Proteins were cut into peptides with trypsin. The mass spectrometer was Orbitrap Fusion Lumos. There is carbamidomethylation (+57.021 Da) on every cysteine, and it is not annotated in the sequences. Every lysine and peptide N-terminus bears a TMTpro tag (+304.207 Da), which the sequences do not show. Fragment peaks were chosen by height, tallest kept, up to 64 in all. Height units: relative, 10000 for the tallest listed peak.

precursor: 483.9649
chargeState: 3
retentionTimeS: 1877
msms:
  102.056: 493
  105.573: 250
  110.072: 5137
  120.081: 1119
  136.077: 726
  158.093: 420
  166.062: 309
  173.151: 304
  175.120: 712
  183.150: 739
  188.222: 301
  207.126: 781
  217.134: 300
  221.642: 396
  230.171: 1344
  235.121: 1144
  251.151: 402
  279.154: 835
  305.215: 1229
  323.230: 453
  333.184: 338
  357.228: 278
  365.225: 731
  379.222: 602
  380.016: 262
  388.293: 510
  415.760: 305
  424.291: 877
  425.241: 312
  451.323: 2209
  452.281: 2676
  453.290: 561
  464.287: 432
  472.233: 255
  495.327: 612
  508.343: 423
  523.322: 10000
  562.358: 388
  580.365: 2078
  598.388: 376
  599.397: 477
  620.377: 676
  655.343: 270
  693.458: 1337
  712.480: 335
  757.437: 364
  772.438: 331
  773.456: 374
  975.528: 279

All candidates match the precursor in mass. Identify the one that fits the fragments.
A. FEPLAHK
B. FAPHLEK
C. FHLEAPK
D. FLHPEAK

B

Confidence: confident
Explained peaks: 102.056 immonium E, 110.072 immonium H, 120.081 immonium F, 207.126 internal-PH-CO, 235.121 internal-PH, 251.151 internal-HL, 305.215 intact tag, 379.222 b4 2+, 415.760 y4 2+, 424.291 a1, 451.323 y1, 452.281 b1, 464.287 y5 2+, 495.327 a2, 523.322 b2, 562.358 y2-H2O, 580.365 y2, 620.377 b3, 693.458 y3, 757.437 b4